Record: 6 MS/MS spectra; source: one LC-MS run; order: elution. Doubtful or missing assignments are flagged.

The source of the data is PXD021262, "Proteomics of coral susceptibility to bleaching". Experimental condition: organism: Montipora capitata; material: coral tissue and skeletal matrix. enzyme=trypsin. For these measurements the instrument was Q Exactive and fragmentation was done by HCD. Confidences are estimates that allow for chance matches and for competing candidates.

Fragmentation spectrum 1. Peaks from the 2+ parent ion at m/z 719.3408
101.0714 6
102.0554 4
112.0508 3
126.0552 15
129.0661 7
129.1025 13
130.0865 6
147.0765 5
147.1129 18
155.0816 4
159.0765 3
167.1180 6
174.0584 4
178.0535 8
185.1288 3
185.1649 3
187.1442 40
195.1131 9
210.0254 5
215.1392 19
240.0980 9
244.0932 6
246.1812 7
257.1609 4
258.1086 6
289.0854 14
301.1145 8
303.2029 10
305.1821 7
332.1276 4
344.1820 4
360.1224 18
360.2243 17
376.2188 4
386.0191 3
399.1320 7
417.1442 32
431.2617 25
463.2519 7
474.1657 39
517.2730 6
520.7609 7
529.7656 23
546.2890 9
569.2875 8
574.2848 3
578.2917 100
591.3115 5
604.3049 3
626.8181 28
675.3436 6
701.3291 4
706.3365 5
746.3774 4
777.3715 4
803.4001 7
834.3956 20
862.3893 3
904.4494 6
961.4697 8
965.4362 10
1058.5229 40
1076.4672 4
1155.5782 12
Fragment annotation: immonium Q (101.07); immonium E (102.06); y1-H2O (129.10); y1-NH3 (130.09); y1 (147.11); a2 (187.14); b2 (215.14); internal GAD (244.09); y3 (305.18); b3 (344.18); y4 (376.22); y5 (463.25); y6-NH3 (574.28); y6 (591.31); y7 (706.34); y8 (777.37); y9 (834.40); y10 (965.44); y11-NH3 (1076.47)
Top candidate: TLEQMGADQSASAK picked at isotope +1, 0.99
Modified residues: none; Theoretical neutral mass: 1435.6613 Da; Share of listed intensity explained: 25%

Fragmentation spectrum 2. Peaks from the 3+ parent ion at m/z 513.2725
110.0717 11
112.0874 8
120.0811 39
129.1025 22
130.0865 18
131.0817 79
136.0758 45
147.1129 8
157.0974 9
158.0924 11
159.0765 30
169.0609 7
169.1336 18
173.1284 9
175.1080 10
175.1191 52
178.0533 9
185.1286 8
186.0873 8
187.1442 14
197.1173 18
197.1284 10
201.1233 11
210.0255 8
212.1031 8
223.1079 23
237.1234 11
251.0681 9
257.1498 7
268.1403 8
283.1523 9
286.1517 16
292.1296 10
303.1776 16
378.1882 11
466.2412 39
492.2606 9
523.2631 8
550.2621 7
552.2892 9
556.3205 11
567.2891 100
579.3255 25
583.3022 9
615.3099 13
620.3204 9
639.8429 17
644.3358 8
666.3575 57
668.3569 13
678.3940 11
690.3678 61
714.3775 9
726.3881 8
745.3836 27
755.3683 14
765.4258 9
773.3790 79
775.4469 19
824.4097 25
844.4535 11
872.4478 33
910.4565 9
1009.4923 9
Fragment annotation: nothing assigned
Top candidate: unidentified

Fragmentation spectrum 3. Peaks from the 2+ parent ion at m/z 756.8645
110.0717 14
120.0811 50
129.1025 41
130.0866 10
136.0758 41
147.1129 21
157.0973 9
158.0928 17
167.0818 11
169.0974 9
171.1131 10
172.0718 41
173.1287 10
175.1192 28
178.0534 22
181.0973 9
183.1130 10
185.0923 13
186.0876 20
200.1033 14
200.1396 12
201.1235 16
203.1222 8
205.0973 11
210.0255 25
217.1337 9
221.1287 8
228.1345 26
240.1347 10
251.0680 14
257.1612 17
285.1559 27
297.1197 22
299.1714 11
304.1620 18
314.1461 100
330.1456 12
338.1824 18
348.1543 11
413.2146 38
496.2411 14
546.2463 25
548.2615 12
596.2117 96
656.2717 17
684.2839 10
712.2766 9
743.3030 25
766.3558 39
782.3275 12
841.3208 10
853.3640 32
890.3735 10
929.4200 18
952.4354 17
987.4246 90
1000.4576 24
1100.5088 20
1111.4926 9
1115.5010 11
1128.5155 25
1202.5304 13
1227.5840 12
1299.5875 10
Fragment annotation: immonium Y (136.08); y1-NH3 (158.09); b2 (172.07); y1 (175.12); a3 (257.16); b3 (285.16); internal VQA (299.17); y2 (338.18); y6 (766.36); y7 (929.42); y8 (1000.46); y9-NH3 (1111.49); y9 (1128.52); y10 (1227.58)
Top candidate: GNIVQAYPAMEYR picked at isotope +1, 0.75 / GN(deam)IVQAYPAMEYR, 0.10
The extra dalton could be deamidation or an isotope peak.

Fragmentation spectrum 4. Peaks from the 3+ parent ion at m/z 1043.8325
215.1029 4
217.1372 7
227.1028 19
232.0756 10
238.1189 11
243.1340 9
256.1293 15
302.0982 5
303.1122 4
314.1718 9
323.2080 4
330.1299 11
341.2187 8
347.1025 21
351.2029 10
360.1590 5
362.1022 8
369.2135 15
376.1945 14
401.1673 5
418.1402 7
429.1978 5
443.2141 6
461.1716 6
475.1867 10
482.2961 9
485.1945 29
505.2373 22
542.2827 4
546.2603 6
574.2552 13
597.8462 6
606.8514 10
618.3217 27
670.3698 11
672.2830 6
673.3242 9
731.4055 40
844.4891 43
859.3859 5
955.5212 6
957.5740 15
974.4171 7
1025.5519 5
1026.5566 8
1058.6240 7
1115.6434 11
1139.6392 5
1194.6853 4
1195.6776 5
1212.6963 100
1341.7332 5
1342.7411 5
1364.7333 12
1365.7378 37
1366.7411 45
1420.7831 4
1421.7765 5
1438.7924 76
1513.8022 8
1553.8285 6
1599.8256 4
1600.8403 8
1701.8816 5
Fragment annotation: a2 (217.14); internal PGT-H2O (238.12); internal PGT (256.13); internal AAC(cam) (303.11); internal DVV (314.17); internal N(deam)DV (330.13); internal C(cam)AD (347.10); b3 (360.16); internal MN(deam)D (362.10); y3 (376.19); internal AC(cam)AD (418.14); internal N(deam)DVV (429.20); internal MN(deam)DV (461.17); b4 (475.19); y4 (505.24); a5 (546.26); b5 (574.26); y5 (618.32); b6 (673.32); y6 (731.41); y7 (844.49); b8 (859.39)
Top candidate: LMN(deam)DVVGEEVEAAC(cam)ADPEPGTVILLENSR picked at isotope +1, 0.90
Modified residues: deamidation on N3 and carbamidomethylation on C14; Theoretical neutral mass: 3127.4689 Da; Share of listed intensity explained: 34%

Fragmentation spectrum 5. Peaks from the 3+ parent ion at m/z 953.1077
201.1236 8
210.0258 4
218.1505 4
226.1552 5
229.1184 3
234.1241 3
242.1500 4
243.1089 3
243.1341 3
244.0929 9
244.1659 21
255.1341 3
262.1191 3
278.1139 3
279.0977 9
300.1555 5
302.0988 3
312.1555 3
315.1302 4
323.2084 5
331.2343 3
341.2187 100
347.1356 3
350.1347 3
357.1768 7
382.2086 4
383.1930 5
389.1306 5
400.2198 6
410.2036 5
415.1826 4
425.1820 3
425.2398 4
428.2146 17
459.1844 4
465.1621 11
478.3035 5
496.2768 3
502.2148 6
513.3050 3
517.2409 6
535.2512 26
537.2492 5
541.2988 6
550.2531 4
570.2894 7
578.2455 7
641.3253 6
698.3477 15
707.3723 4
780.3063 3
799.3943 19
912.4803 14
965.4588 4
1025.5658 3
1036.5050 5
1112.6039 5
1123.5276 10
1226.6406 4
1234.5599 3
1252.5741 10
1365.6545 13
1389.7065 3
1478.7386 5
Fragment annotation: internal IS (201.12); y2-H2O (226.16); internal DI (229.12); internal NF-CO (234.12); internal IQ (242.15); internal QN (243.11); y2 (244.17); internal NF (262.12); internal YN (278.11); internal YD (279.10); internal ADI (300.16); internal DAD (302.10); y3-H2O (323.21); y3 (341.22); b3 (350.13); internal DIQ (357.18); internal SDAD (389.13); internal DADI (415.18); internal NFY (425.18); internal ADIQ (428.21); b4 (465.16); a5 (550.25); y6 (570.29); b5 (578.25); y7 (641.33); y8 (698.35); b7 (780.31); y9 (799.39); y10 (912.48); y11 (1025.57); y12 (1112.60); y13 (1226.64); y14 (1389.71)
Top candidate: GEYDISDADIQNFYNSLLTGAGGDPPK, 0.90
Modified residues: none; Theoretical neutral mass: 2856.3090 Da; Share of listed intensity explained: 64%; Specificity: one end was not made by the enzyme

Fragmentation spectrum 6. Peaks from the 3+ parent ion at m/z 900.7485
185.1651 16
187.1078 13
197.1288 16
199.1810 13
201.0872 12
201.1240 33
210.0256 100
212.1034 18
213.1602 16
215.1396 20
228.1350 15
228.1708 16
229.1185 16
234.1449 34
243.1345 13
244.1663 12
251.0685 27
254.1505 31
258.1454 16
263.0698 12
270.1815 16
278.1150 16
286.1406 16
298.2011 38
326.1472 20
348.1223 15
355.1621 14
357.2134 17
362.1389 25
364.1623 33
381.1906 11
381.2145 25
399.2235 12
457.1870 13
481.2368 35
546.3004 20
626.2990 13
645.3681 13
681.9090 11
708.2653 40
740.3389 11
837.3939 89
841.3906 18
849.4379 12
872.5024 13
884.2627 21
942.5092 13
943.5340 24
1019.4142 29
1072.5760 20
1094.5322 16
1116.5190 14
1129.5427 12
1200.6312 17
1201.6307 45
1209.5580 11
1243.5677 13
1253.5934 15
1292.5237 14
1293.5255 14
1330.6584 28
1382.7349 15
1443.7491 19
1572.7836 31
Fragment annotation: y2 (234.14); a3 (244.17); b3-H2O (254.15); y3 (381.21); y5 (626.30); y6 (740.34); y7 (841.39); y11 (1243.57)
Top candidate: ATVMDVYNSM(ox)AGVVDSTVTNNMFSK picked at isotope +3, 0.45 / ATVM(ox)DVYNSMAGVVDSTVTNNMFSK picked at isotope +3, 0.40 / ATVM(ox)DVYN(deam)SMAGVVDSTVTNNMFSK picked at isotope +2, 0.05